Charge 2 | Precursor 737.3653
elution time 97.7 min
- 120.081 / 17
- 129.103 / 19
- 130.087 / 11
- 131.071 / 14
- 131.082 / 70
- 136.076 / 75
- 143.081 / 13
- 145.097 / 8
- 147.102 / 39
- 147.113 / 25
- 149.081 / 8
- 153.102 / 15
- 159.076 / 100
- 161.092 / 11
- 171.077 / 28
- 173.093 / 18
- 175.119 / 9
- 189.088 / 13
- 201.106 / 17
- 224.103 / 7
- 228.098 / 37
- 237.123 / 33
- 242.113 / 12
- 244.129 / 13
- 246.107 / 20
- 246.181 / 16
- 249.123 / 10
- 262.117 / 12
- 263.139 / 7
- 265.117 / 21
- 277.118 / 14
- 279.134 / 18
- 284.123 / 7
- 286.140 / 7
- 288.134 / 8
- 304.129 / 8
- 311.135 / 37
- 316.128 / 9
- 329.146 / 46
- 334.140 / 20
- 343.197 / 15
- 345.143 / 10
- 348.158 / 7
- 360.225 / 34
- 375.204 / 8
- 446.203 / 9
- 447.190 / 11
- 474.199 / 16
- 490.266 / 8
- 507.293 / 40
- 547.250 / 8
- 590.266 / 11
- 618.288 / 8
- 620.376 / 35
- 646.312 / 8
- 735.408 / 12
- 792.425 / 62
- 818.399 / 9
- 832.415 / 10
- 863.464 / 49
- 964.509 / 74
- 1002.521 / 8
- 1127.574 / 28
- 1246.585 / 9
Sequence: SASTYTAGDIFNVK
Confidence: very high, 99%
Modifications: none
Elemental formula: C65H100N16O23
Error: +0.9 ppm
Measured neutral mass: 1472.716 Da
Termini: one end was not made by the enzyme
Stretches of unproven order: S1-A2
Annotated peaks: 159.08 -> b_2 | 136.08 -> imm. Y | 964.51 -> y_9 | 131.08 -> a_2 | 792.43 -> y_7 | 863.46 -> y_8 | 329.15 -> b_4-H2O | 507.29 -> y_4 | 228.10 -> b_3-H2O | 620.38 -> y_5 | 360.23 -> y_3 | 237.12 -> internal-TY-CO | 1127.57 -> y_10 | 171.08 -> internal-ST-H2O | 147.11 -> y_1 | 265.12 -> internal-TY | 246.11 -> b_3 | 129.10 -> y_1-H2O | 173.09 -> internal-TA | 120.08 -> imm. F | 246.18 -> y_2 | 343.20 -> y_3-NH3 | 189.09 -> internal-ST | 262.12 -> internal-FN | 735.41 -> y_6 | 161.09 -> internal-ST-CO | 130.09 -> y_1-NH3 | 345.14 -> internal-TAGD | 490.27 -> y_4-NH3 | 145.10 -> internal-TA-CO | 375.20 -> internal-IFN | 286.14 -> internal-GDI

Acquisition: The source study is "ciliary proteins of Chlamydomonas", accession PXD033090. Organism of origin: Chlamydomonas reinhardtii. Enzymatic digestion was performed using trypsin. The instrument in this experiment was Q Exactive HF; ions were fragmented by HCD.